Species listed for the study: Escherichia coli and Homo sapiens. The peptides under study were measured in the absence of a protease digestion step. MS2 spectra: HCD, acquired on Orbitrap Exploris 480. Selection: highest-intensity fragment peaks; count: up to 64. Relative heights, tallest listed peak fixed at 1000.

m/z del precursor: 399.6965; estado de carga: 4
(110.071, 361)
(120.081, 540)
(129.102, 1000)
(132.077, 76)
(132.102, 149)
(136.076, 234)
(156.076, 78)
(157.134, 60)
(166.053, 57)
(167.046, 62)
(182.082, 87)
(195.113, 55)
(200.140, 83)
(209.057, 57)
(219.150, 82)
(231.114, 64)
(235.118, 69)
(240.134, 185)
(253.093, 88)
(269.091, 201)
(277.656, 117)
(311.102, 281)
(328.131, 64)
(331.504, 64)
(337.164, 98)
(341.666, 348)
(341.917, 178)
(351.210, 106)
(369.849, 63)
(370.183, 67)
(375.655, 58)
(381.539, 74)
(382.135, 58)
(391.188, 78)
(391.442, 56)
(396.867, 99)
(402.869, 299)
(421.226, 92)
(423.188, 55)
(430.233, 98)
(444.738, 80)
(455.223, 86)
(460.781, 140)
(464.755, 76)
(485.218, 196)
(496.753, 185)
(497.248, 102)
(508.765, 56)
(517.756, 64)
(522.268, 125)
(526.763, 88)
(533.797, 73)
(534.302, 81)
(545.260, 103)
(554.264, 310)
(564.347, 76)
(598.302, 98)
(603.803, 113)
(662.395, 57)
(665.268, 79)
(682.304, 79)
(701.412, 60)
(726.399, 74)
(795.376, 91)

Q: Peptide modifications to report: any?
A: Yes, it carries oxidation on M12.

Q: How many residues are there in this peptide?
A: Its length is 12 residues.

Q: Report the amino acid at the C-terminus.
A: M, methionine.

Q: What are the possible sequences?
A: NQFVDHEKIYRM(ox)
Probability: 0.99

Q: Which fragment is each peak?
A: 166.053 y1; 485.218 y3; 598.302 y4; 726.399 y5; 496.753 y7++; 331.504 y7+++; 554.264 y8++; 369.849 y8+++; 603.803 y9++; 402.869 y9+++; 534.302 y4-CH4SO; 662.395 y5-CH4SO; 464.755 y7-CH4SO++; 522.268 y8-CH4SO++; 545.260 y8-H2O++; 382.135 int. DHE; 110.071 imm. H; 120.081 imm. F; 136.076 imm. Y; 370.183 y8+++ isotope